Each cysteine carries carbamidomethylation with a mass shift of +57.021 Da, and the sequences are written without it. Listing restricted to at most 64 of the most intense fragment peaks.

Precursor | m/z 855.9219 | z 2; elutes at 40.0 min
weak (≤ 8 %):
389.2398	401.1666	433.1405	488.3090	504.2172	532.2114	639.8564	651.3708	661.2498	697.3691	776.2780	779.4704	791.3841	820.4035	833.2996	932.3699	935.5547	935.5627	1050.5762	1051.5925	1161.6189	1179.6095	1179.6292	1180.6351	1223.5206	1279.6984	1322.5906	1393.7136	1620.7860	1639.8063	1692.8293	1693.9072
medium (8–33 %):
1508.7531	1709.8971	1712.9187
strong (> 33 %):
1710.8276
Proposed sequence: AMDDVEDGVKYVIEK
Reliability: confident, 99%
Molecular formula: C74H119N17O27S
Theoretical neutral mass: 1709.8182 Da
Explained intensity: 82%
Backbone bonds with an ion: 12 of 14
Observed mass: 1709.829 Da
Ions assigned: 1710.83: p, 1508.75: y13, 1180.64: y10 iso1, 661.25: b6, 504.22: a5, 639.86: y11^2, 651.37: y5, 532.21: b5, 1393.71: y12, 1179.63: y10, 776.28: b7, 1639.81: y14, 433.14: b4, 935.55: y8, 1050.58: y9, 779.47: y6, 488.31: y4, 820.40: y14^2, 932.37: b9, 833.30: b8, 1322.59: b12, 401.17: int(VEDG), 389.24: y3, 1223.52: b11, 697.37: y12^2, 1161.62: y10-18

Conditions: Biological source: Chryseobacterium nematophagum. Experimental condition: material: culture supernatant (secreted proteins); time: overnight culture; extract: TCA precipitation. The protease used was trypsin. The instrument in this experiment was timsTOF HT.